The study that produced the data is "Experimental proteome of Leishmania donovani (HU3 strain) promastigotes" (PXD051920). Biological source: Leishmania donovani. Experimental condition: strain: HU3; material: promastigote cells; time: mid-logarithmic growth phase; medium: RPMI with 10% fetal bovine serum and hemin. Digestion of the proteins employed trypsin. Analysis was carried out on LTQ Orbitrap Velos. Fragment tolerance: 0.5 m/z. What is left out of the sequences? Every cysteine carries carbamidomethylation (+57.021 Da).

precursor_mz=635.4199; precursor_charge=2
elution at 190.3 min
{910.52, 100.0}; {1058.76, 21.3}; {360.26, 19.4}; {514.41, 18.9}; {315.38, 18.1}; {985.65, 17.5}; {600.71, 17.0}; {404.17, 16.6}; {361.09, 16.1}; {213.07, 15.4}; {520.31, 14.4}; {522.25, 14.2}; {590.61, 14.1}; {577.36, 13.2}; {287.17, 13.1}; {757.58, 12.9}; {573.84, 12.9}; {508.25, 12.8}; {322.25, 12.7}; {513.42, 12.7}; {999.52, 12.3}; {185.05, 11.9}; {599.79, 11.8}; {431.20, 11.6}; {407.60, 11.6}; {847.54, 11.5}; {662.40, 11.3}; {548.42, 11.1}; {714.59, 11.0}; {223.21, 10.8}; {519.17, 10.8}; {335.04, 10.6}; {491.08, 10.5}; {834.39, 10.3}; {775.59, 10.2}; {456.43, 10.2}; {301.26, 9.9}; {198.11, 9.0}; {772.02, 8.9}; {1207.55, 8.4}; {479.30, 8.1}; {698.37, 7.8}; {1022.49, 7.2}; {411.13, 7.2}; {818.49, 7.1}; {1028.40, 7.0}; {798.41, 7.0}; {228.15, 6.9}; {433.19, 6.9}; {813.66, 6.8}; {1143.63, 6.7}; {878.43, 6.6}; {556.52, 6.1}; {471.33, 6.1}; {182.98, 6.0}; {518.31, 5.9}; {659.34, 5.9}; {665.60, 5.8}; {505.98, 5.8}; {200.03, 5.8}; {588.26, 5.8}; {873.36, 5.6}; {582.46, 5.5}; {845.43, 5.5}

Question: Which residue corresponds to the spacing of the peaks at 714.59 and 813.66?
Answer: That is a gap of 99.07, so it matches valine (V) (residue mass 99.07).

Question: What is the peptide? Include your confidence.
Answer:
1. VLFPVSLLLLR, 99%

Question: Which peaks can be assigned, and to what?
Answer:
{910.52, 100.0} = y8+; {1058.76, 21.3} = unknown; {360.26, 19.4} = b3+; {514.41, 18.9} = y4+; {315.38, 18.1} = unknown; {985.65, 17.5} = unknown; {600.71, 17.0} = unknown; {404.17, 16.6} = unknown; {361.09, 16.1} = unknown; {213.07, 15.4} = b2+; {520.31, 14.4} = unknown; {522.25, 14.2} = unknown; {590.61, 14.1} = unknown; {577.36, 13.2} = unknown; {287.17, 13.1} = unknown; {757.58, 12.9} = unknown; {573.84, 12.9} = unknown; {508.25, 12.8} = unknown; {322.25, 12.7} = unknown; {513.42, 12.7} = unknown; {999.52, 12.3} = unknown; {185.05, 11.9} = a2+; {599.79, 11.8} = unknown; {431.20, 11.6} = unknown; {407.60, 11.6} = y7++; {847.54, 11.5} = unknown; {662.40, 11.3} = unknown; {548.42, 11.1} = unknown; {714.59, 11.0} = y6+; {223.21, 10.8} = unknown; {519.17, 10.8} = unknown; {335.04, 10.6} = unknown; {491.08, 10.5} = unknown; {834.39, 10.3} = unknown; {775.59, 10.2} = unknown; {456.43, 10.2} = unknown; {301.26, 9.9} = unknown; {198.11, 9.0} = unknown; {772.02, 8.9} = unknown; {1207.55, 8.4} = unknown; {479.30, 8.1} = unknown; {698.37, 7.8} = unknown; {1022.49, 7.2} = unknown; {411.13, 7.2} = unknown; {818.49, 7.1} = unknown; {1028.40, 7.0} = unknown; {798.41, 7.0} = unknown; {228.15, 6.9} = unknown; {433.19, 6.9} = unknown; {813.66, 6.8} = y7+; {1143.63, 6.7} = unknown; {878.43, 6.6} = unknown; {556.52, 6.1} = b5+; {471.33, 6.1} = unknown; {182.98, 6.0} = unknown; {518.31, 5.9} = unknown; {659.34, 5.9} = unknown; {665.60, 5.8} = unknown; {505.98, 5.8} = unknown; {200.03, 5.8} = unknown; {588.26, 5.8} = unknown; {873.36, 5.6} = unknown; {582.46, 5.5} = unknown; {845.43, 5.5} = unknown